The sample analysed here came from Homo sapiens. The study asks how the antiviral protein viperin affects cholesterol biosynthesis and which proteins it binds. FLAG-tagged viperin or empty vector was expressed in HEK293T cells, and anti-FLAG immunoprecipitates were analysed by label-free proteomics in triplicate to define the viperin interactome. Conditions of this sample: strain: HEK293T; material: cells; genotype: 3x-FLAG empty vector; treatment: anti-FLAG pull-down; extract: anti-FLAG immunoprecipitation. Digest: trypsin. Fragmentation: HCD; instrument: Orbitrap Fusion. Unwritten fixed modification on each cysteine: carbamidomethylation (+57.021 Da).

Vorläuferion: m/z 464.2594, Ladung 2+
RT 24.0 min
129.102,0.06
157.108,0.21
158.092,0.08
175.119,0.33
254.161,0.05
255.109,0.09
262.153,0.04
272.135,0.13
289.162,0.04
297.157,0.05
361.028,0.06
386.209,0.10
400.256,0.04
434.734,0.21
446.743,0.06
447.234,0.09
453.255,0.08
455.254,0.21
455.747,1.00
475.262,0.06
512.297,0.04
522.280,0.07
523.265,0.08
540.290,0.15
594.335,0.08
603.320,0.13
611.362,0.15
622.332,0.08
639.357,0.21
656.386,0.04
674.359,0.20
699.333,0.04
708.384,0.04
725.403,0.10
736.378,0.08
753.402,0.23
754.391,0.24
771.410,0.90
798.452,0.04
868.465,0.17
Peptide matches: {"RPAQSVNR": 0.99}
Modifications: none; Chemical formula: C37H66N16O12; Precursor error: -0.4 ppm; Share of listed intensity explained: 82%; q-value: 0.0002; Measured neutral mass: 926.504 Da
Fragment matches: 157.108: y(1)-H2O, 158.092: y(1)-NH3, 175.119: y(1), 254.161: b(2), 272.135: y(2)-NH3, 289.162: y(2), 297.157: PAQ internal, 386.209: y(7)++, 453.255: b(4), 455.254: parent-H2O++, 455.747: parent-NH3++, 475.262: y(4), 512.297: a(5), 522.280: b(5)-H2O, 523.265: b(5)-NH3, 540.290: b(5), 603.320: y(5), 611.362: a(6), 622.332: b(6)-NH3, 639.357: b(6), 674.359: y(6), 725.403: a(7), 736.378: b(7)-NH3, 753.402: b(7), 754.391: y(7)-NH3, 771.410: y(7)